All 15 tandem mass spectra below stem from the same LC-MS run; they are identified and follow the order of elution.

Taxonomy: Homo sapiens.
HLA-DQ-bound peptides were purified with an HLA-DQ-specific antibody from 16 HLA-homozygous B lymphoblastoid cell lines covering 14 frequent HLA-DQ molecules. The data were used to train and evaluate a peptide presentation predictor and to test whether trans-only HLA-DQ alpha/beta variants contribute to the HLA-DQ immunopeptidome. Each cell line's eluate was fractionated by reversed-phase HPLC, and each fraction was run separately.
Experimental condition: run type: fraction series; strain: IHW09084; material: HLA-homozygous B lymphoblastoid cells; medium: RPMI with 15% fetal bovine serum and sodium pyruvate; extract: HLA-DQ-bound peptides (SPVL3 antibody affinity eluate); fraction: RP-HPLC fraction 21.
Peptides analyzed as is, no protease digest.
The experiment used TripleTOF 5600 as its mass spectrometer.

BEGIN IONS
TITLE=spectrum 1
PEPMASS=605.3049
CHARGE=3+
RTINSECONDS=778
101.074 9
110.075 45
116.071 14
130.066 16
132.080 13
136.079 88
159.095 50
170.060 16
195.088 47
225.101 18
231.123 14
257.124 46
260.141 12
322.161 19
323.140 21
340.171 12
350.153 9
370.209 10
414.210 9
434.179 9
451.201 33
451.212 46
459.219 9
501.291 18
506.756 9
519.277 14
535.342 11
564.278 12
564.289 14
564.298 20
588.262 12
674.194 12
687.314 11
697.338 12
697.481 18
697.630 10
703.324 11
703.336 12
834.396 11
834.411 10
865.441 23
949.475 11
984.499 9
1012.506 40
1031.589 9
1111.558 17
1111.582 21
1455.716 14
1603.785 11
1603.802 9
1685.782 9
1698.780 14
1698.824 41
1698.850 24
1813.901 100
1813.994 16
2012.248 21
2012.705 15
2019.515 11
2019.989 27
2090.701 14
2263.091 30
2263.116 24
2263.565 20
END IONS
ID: KHLHYWFVESQKDP (fairly confident, 90%)
Chemical formula: C86H120N22O22
Calculated monoisotopic mass: 1812.8948 Da
Protein: Lysosomal protective protein (CTSA, P10619)
Organism: Homo sapiens
Annotated peaks: p 1813.901, b7 1012.506, b13 1698.850, b6 865.441, b8 1111.582, y1 116.071, b11 1455.716, y8 949.475, y6 703.324, y13-H2O 2+ 834.396, y13 1685.782, b7 2+ 506.756

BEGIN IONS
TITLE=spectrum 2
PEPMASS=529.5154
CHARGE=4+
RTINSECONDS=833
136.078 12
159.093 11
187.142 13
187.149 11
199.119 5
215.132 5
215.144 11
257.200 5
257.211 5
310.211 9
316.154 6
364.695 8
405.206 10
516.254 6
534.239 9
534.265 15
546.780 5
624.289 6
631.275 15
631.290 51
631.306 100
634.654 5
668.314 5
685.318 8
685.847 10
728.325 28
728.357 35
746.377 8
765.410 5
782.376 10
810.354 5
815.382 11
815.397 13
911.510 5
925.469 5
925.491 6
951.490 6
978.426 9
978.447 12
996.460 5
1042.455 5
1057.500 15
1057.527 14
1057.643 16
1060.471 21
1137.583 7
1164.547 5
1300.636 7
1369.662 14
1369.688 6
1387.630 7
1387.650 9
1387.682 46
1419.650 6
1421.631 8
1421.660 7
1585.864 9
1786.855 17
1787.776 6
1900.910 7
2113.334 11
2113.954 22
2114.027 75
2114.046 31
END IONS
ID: ITIPKNM(ox)HWYSPPERTE (fairly confident, 90%)
Chemical formula: C95H143N25O28S
Calculated monoisotopic mass: 2114.0255 Da
Protein: Claudin domain-containing protein 1 (CLDND1, Q9NY35)
Organism: Homo sapiens
Annotated peaks: y5 631.306, b11 1387.682, y6 728.357, b11-H2O 1369.662, a2 187.142, y8 978.447, Y immonium 136.078, W immonium 159.093, y7 815.382, y3 405.206, b3-H2O 310.211, y15 1900.910, b9 1137.583, b10 1300.636, y5 2+ 316.154, b8 951.490, int PKNM(ox)H 624.289, b15-NH3 2+ 925.469, y9 1164.547

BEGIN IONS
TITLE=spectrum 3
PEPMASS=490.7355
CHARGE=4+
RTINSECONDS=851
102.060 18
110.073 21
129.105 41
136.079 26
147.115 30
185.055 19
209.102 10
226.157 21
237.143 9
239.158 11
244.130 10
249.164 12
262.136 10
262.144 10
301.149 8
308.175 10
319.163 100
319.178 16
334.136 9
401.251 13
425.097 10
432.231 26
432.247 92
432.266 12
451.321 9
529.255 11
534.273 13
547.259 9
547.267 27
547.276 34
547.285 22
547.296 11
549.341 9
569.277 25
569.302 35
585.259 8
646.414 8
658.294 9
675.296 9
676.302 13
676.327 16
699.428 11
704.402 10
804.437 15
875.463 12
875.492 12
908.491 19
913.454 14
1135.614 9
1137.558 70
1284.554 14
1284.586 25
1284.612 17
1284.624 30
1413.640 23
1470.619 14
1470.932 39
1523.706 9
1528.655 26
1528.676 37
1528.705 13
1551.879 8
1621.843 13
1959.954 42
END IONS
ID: DNPKIVHAFDM(ox)EDLGDK (confident, 99%)
Chemical formula: C84H130N22O30S
Calculated monoisotopic mass: 1958.9044 Da
Protein: CDGSH iron-sulfur domain-containing protein 1 (CISD1, Q9NZ45)
Organism: Homo sapiens
Annotated peaks: y3 319.163, y4 432.247, b10 1137.558, b13 1528.676, y5 547.276, y1 147.115, b10 2+ 569.277, b12 1413.640, int PK 226.157, H immonium 110.073, b11 1284.612, y6 676.327, b7 804.437, b8 875.463, y5-H2O 529.255, int HA 209.102, int VHA 308.175, y2 262.136, y2-H2O 244.130, y6-H2O 658.294, y3-H2O 301.149

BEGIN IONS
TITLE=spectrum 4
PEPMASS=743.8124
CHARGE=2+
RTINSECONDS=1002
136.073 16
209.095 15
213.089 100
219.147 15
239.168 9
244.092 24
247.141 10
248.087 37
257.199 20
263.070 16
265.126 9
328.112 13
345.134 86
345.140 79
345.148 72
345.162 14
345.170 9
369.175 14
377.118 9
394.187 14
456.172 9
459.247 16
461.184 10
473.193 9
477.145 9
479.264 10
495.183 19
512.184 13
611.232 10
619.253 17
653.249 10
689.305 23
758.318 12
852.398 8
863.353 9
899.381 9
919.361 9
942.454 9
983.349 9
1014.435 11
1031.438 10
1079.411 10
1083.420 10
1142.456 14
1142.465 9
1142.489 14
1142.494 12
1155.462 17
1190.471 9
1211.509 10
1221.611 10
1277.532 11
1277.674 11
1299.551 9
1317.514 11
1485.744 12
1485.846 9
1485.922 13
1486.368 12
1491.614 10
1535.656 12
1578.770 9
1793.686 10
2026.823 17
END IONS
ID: FVM(ox)DGGYLDQPDN (confident, 99%)
Chemical formula: C64H91N15O24S
Calculated monoisotopic mass: 1485.6082 Da
Protein: Insulin receptor (INSR, P06213)
Organism: Homo sapiens
Annotated peaks: y3 345.140, y2 248.087, Y immonium 136.073, a2 219.147, b3 394.187, b10 1142.489, y3-NH3 328.112, b9 1014.435, b2 247.141, y4 473.193, y4-NH3 456.172, b8 899.381

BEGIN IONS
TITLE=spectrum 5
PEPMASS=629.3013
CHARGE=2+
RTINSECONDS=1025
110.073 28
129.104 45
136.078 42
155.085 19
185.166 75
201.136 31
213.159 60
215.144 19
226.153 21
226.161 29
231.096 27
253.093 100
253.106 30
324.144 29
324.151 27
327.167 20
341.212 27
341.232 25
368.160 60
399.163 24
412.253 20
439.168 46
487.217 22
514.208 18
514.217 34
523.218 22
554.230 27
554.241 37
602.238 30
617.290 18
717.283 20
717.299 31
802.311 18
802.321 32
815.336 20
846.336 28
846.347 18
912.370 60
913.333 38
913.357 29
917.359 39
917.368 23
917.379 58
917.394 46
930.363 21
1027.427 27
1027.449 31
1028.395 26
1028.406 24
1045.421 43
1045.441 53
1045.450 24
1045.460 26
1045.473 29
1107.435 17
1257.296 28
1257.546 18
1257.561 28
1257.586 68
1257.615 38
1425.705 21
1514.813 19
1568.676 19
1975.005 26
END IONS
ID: LVQAEYWHDP (confident, 99%)
Chemical formula: C59H80N14O17
Calculated monoisotopic mass: 1256.5826 Da
Protein: Palmitoyl-protein thioesterase 1 (PPT1, P50897)
Organism: Homo sapiens
Annotated peaks: a2 185.166, p 1257.586, b2 213.159, y3 368.160, y7 917.379, y8 1045.441, Y immonium 136.078, y4 554.241, y8-H2O 2+ 514.217, y5 717.299, int YWHD 602.238, H immonium 110.073, b3 341.212, y2 231.096, y8-H2O 1027.427, y8-NH3 1028.406, y8 2+ 523.218, b4 412.253, y6 846.347

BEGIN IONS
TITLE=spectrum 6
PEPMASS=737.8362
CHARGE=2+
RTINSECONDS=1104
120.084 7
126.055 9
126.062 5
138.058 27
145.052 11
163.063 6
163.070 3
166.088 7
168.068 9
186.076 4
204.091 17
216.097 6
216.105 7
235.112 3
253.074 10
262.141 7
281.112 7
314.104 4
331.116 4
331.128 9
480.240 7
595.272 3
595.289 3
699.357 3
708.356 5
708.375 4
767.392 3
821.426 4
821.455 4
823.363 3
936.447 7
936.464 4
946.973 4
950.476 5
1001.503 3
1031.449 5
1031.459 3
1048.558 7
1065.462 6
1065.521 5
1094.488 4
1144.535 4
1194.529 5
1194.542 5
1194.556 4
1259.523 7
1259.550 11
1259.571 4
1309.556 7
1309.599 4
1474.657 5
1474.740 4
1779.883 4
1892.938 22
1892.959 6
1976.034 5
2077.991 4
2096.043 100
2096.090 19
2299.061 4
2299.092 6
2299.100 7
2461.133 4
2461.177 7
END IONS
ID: SQDLGQHGLEEDF (fairly confident, 90%)
Chemical formula: C62H91N17O25
Calculated monoisotopic mass: 1473.6372 Da
Protein: Serglycin (SRGN, P10124)
Organism: Homo sapiens
Annotated peaks: y11 1259.550, b3 331.128, b12 1309.556, y1 166.088, b9 936.447, y2 281.112, b2 216.097, b11 1194.542, y9 1031.449, b3-NH3 314.104, y10 1144.535, b8 823.363

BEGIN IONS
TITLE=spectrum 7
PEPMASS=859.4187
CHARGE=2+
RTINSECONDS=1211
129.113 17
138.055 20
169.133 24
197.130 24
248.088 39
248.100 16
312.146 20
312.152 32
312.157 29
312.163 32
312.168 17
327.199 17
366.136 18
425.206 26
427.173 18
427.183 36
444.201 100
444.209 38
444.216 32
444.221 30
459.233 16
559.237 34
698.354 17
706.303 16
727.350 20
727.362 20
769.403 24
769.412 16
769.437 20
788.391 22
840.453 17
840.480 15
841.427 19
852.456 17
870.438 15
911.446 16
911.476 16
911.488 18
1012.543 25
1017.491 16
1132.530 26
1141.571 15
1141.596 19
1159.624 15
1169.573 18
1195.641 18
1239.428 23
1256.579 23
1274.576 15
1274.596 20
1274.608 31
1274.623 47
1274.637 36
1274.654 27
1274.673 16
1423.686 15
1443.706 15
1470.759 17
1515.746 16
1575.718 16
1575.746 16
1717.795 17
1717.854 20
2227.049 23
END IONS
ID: AAPTKEELATFDPVDN (confident, 99%)
Chemical formula: C75H116N18O28
Calculated monoisotopic mass: 1716.8206 Da
Protein: Apolipoprotein M (APOM, O95445)
Organism: Homo sapiens
Annotated peaks: b12 1274.623, y2 248.088, y4 444.209, y4-NH3 427.183, y5 559.237, int DPV 312.157, b10 1012.543, y14 2+ 788.391, b7 727.362, b11-H2O 1141.596, b9 911.488, b8 840.453, b14 1470.759, y14 1575.746, y6 706.303

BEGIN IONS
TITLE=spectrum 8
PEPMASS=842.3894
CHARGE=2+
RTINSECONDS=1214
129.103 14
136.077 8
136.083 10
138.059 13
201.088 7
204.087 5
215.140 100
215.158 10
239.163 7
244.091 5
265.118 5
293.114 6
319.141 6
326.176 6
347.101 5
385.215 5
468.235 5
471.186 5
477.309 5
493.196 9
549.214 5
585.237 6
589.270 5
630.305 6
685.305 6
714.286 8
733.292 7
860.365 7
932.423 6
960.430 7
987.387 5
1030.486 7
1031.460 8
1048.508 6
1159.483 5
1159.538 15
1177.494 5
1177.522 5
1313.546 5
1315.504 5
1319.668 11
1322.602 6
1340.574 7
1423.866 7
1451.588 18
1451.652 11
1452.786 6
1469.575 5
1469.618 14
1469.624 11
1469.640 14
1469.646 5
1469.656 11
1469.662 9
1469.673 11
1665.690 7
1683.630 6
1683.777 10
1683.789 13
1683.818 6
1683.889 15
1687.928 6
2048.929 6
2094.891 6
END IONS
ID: QKQCDQFVAEYEPV (fairly confident, 90%)
Chemical formula: C74H110N18O25S
Calculated monoisotopic mass: 1682.7610 Da
Protein: Prosaposin (PSAP, P07602)
Organism: Homo sapiens
Annotated peaks: y2 215.140, b10-H2O 1159.538, b12 1469.640, b12-H2O 1451.652, p 1683.777, int AEYE 493.196, Y immonium 136.077, b9-NH3 1031.460, b6-NH3 714.286, b9-H2O 1030.486, b11 1340.574, b8-NH3 960.430, b7-H2O 860.365, b5-H2O 585.237, b9 1048.508, b11-H2O 1322.602, y3-H2O 326.176, b10 2+ 589.270, b3 385.215, b10 1177.522, int QCD 347.101

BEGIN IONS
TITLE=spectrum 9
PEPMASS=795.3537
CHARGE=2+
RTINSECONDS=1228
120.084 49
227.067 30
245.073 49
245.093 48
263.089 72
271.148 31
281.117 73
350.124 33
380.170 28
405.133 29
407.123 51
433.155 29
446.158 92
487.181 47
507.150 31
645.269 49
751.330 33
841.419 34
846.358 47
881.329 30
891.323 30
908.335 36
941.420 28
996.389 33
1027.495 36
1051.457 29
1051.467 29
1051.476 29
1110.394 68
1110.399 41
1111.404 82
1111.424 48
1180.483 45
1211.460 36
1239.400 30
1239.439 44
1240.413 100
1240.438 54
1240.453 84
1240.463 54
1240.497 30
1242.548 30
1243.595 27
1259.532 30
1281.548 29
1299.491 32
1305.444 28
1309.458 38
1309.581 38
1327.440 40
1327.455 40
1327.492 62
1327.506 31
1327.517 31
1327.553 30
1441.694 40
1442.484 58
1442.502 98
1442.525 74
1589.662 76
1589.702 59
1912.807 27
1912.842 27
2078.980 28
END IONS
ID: DSQDLGQHGLEEDF (fairly confident, 90%)
Chemical formula: C66H96N18O28
Calculated monoisotopic mass: 1588.6641 Da
Protein: Serglycin (SRGN, P10124)
Organism: Homo sapiens
Annotated peaks: b4 446.158, y2 281.117, y7 846.358, b12 1309.581, y11 1259.532, y11-NH3 1242.548, b10 1051.476

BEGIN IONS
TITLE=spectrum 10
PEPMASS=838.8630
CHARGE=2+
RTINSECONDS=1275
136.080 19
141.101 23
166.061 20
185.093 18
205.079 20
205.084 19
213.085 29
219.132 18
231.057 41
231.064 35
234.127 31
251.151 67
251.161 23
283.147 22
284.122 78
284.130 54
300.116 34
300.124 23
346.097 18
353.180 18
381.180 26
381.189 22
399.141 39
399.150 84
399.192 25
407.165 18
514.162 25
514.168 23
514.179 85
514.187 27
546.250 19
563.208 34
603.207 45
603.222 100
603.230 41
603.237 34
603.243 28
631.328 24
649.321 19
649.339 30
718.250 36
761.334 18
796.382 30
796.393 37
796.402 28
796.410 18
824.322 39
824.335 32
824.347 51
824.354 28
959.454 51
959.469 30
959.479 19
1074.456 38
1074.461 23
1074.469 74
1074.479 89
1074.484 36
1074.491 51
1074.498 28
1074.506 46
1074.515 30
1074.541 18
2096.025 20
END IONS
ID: IHPDSVFYDPADDDA (fairly confident, 90%)
Chemical formula: C74H101N17O28
Calculated monoisotopic mass: 1675.7002 Da
Protein: Integral membrane protein DGCR2/IDD (DGCR2, P98153)
Organism: Homo sapiens
Annotated peaks: y6 603.222, b2 251.151, b9 1074.491, y7 718.250, b6 649.339, b8 959.469, b7 796.402, b6-H2O 631.328, y2 205.084

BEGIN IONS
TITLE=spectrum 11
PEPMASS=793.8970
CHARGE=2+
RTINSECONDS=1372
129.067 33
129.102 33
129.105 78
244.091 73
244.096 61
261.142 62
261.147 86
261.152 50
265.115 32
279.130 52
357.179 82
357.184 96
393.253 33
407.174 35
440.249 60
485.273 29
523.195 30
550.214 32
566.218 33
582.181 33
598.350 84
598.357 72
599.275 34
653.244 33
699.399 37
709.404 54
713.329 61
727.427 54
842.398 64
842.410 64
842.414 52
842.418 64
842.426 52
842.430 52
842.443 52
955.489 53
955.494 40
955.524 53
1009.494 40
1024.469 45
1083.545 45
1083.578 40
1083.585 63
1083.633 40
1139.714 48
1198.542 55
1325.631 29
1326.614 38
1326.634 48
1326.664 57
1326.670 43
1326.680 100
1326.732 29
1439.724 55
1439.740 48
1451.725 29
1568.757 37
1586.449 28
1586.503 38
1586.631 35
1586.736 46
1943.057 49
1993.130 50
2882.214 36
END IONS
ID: KIDQIEDLQDQLE (confident, 99%)
Chemical formula: C67H111N17O27
Calculated monoisotopic mass: 1585.7835 Da
Protein: Charged multivesicular body protein 5 (CHMP5, Q9NZZ3)
Organism: Homo sapiens
Annotated peaks: b5 598.357, y7-H2O 842.398, y2 261.142, b11 1326.664, b8 955.524, b7 842.426, b12 1439.740, b9 1083.578, b4 485.273

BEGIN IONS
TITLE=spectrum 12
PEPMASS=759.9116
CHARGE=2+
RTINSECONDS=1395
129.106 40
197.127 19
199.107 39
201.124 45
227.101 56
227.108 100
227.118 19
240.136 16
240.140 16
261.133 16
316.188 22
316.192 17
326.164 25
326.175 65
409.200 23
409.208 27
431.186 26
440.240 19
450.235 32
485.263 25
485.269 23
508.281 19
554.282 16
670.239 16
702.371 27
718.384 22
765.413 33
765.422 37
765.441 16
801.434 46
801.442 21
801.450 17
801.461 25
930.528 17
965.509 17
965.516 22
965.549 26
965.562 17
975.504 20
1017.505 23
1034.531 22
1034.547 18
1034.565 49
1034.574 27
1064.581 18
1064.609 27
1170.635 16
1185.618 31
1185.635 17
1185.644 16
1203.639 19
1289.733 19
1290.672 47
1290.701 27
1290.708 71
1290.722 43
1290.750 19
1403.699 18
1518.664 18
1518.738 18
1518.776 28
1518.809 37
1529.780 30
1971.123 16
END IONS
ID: EVPEVTVFSKSPVT (fairly confident, 90%)
Chemical formula: C69H111N15O23
Calculated monoisotopic mass: 1517.7977 Da
Protein: HLA class II histocompatibility antigen, DQ alpha 1 chain (HLA-DQA1, P01909)
Organism: Homo sapiens
Annotated peaks: b3 326.175, a2 201.124, p 1518.809, y7 765.413, b11-H2O 1185.618, y12 1290.701, y10 1064.609, y3 316.188, y9 965.516, b11 1203.639, b5 554.282

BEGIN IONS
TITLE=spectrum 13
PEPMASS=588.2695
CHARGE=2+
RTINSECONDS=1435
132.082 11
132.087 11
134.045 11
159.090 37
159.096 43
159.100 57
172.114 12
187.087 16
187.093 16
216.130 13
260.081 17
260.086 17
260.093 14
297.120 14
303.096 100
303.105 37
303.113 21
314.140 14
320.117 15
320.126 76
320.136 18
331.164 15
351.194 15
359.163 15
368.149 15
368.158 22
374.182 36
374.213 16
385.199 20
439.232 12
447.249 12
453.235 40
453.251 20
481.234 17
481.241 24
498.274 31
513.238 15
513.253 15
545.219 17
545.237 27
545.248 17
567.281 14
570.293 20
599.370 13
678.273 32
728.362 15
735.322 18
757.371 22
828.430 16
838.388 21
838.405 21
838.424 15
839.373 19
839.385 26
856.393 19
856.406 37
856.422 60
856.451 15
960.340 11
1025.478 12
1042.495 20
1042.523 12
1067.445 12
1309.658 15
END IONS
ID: GAANALSGDVWD (fairly confident, 90%)
Chemical formula: C50H74N14O19
Calculated monoisotopic mass: 1174.5255 Da
Protein: Transferrin receptor protein 1 (TFRC, P02786)
Organism: Homo sapiens
Annotated peaks: y2 320.126, b10 856.422, W immonium 159.090, y6 678.273, b6 498.274, b10-NH3 839.385, b6-NH3 481.241, b5-NH3 368.158, b10-H2O 838.405, b11 1042.495, int SGD 260.086, b4 314.140, b4-NH3 297.120, b7-H2O 567.281, b11-NH3 1025.478, y1 134.045

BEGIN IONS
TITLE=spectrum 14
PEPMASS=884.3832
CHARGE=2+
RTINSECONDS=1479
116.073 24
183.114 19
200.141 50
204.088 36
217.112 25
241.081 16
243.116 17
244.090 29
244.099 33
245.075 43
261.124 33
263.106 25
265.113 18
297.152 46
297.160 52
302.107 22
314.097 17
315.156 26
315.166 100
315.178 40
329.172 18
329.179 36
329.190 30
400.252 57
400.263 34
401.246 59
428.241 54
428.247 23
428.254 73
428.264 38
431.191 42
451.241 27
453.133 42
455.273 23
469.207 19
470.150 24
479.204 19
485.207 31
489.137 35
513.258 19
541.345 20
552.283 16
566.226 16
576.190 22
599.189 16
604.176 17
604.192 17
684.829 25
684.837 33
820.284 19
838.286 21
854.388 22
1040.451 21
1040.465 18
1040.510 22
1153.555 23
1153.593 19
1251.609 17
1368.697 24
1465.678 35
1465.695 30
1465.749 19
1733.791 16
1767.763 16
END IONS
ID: VTNIISFDDEEDEQN (fairly confident, 90%)
Chemical formula: C73H110N18O33
Calculated monoisotopic mass: 1766.7483 Da
Annotated peaks: b3 315.166, b3-H2O 297.152, y2 261.124, y2-NH3 244.090, b4 428.247, b5 541.345, b2-H2O 183.114, p 1767.763

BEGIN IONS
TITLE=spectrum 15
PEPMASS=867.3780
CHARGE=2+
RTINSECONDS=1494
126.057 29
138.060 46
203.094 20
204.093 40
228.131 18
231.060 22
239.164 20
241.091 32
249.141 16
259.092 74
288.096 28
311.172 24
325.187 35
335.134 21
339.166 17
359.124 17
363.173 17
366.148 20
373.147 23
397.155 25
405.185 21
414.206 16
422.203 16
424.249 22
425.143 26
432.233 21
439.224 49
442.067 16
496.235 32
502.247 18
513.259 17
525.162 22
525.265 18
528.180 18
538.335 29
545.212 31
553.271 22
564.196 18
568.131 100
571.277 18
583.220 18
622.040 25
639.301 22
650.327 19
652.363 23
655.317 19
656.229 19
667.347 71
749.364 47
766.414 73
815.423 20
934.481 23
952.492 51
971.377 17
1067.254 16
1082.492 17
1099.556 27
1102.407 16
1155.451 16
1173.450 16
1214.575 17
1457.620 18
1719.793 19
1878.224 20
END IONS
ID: NPVQVEVGEFDDGAEE (fairly confident, 90%)
Chemical formula: C73H108N18O31
Calculated monoisotopic mass: 1732.7428 Da
Protein: SPARC (SPARC, P09486)
Organism: Homo sapiens
Annotated peaks: y2-H2O 259.092, b7 766.414, b6 667.347, b9 952.492, b4 439.224, int PVQ 325.187, b10 1099.556, b3 311.172, b9-H2O 934.481, b6-NH3 650.327, int DDGA 359.124, b11 1214.575, b4-NH3 422.203